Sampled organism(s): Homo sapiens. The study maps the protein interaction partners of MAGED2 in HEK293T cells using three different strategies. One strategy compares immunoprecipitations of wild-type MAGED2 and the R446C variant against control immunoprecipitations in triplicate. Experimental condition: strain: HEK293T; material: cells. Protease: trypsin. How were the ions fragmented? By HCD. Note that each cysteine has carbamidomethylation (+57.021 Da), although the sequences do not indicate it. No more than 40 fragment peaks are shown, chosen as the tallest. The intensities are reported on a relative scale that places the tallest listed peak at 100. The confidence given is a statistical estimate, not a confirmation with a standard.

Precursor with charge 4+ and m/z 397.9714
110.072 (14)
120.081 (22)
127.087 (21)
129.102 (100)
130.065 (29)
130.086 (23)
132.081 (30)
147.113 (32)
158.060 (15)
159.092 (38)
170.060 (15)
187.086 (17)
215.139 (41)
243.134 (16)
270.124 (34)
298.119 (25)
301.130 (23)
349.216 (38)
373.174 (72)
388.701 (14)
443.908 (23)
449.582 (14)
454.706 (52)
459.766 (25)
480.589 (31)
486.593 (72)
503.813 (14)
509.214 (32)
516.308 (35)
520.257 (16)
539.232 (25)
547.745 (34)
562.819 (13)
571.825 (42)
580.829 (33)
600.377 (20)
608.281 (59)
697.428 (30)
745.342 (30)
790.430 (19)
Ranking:
  LEWELKEEEKKK, 99%
Precursor mass error: +3.6 ppm
Source protein: Pre-mRNA-splicing factor SYF2 (SYF2, O95926)
Location: 75-86
Precursor neutral mass: 1587.856 Da
Residues whose order the peaks leave open: L1-E2, E7-K11
Fragment annotation: y1-H2O at 129.102, y9-H2O++ at 571.825, a2 at 215.139, imm(W) at 159.092, y8++ at 516.308, y9++ at 580.829, y1 at 147.113, y7++ at 459.766, y1-NH3 at 130.086, y6 at 790.430, b8-H2O++ at 520.257, b2 at 243.134, y10+++ at 449.582